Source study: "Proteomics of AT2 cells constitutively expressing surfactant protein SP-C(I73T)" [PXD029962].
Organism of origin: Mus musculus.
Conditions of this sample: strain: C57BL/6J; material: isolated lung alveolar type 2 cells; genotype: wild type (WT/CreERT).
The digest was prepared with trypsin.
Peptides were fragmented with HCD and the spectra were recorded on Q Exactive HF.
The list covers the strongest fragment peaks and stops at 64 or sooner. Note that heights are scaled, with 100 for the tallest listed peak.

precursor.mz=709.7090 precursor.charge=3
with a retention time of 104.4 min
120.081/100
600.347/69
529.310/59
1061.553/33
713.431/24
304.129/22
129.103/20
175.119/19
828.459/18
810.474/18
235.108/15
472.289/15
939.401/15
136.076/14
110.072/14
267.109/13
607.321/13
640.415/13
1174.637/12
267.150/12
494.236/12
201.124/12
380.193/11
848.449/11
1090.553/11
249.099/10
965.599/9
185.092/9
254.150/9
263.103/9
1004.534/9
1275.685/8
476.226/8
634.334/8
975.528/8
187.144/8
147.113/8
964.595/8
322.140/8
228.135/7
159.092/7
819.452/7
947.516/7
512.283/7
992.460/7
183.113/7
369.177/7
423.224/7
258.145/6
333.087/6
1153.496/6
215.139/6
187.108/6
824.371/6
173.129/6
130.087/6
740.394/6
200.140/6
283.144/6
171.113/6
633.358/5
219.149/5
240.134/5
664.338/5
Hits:
1) SSFFVNGLTLGGQK(cam)C(cam)SVIR (90%)
Modifications: carbamidomethylation on K14 and carbamidomethylation on C15
Explained intensity: 28%
Backbone bonds with an ion: 9 of 18
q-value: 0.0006
From protein: Profilin-1 (Pfn1, P62962)
Protein positions: 57-75
Precursor neutral mass: 2126.105 Da
Order not fixed by the main ion series: S1-F3, F4-L8, C15-I18
Ions assigned: Imm-F at 120.08; y1 at 175.12; int(LGG) at 228.14; b3-H2O at 304.13; b3 at 322.14; y5 at 634.33; y6 at 819.45; y7 at 947.52; y8 at 1004.53; y9 at 1061.55; y10 at 1174.64; y11 at 1275.69